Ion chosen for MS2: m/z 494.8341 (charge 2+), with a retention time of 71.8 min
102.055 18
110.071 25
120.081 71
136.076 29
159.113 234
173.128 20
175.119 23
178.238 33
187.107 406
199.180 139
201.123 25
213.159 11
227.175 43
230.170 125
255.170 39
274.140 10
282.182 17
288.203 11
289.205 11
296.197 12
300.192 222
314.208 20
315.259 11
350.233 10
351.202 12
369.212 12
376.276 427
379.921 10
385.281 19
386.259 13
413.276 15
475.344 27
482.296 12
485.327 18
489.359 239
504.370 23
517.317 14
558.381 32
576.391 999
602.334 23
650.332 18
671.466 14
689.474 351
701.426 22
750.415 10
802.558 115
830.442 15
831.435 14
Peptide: SVLISLK[TMT6plex]
ID confidence: very high
Mods: a TMT 6/10/11-plex tag on K7
Calculated monoisotopic mass: 987.6531 Da
Error: +0.5 ppm
Matched intensity: 87%
Bond coverage: 5 of 6
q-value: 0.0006
Source protein: Clathrin light chain (CLTA, A0ABI7WW71)
Protein's organism: Felis catus
Observed mass: 987.654 Da
Residues whose order the peaks leave open: S1-V2
Fragment assignments: y1 +K[TMT6plex] (376.28); y2 +L (489.36); y3 +S (576.39); y4 +I (689.47); y5 +L (802.56); b2 +SV (187.11); b3 +L (300.19); b4 +I (413.28); y3-H2O (558.38); y4-H2O (671.47); b3-H2O (282.18); b5-H2O (482.30); a2 (159.11); a4 (385.28); internal IS-CO (173.13); internal LI-CO (199.18); internal IS (201.12); internal VL (213.16); internal LI (227.18); internal LIS-H2O (296.20); internal LIS (314.21); whole tag (230.17)

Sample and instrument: Taxon: Felis catus. Experimental condition: material: kidney medulla. Protease for the digest: trypsin. Instrument: Orbitrap Fusion Lumos.